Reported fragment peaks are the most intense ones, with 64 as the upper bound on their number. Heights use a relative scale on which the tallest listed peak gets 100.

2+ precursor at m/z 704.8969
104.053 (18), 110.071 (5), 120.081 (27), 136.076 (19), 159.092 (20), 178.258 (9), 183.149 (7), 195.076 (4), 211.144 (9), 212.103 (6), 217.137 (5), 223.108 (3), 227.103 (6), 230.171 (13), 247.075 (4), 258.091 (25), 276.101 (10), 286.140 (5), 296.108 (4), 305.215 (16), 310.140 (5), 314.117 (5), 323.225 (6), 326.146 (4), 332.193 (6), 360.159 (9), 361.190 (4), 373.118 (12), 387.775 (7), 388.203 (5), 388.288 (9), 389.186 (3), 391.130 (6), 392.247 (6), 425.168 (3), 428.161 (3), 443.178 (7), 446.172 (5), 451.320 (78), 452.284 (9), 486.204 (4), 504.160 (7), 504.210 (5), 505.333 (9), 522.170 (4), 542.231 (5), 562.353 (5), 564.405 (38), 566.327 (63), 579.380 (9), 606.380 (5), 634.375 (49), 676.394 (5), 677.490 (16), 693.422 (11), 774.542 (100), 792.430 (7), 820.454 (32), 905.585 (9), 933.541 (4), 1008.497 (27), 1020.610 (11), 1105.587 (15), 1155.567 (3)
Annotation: 451.320 [y1 +K[TMTpro]] | 564.405 [y2 +L] | 677.490 [y3 +L] | 774.542 [y4 +P] | 905.585 [y5 +M] | 1020.610 [y6 +D] | 676.394 [y9 2+ +SMI] | 276.101 [b3 +GSM] | 389.186 [b4 +I] | 504.210 [b5 +D] | 258.091 [b3-H2O] | 486.204 [b5-H2O] | 361.190 [a4] | 360.159 [internal-MID] | 104.053 [M immonium] | 305.215 [intact tag]
Assignment: GSMIDMPLLK[TMTpro] (prob. 99%)
Intensity explained: 41% | Cleavages seen: 8 of 9 | Order not fixed by the main ion series: S2-M3

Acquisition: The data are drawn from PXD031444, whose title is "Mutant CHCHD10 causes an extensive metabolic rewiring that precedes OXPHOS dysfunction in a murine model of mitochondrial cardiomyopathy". The sample was taken from Mus musculus. The sample: material: heart. The digestion used trypsin. Instrument used: Orbitrap Fusion Lumos. Fragmentation used: HCD.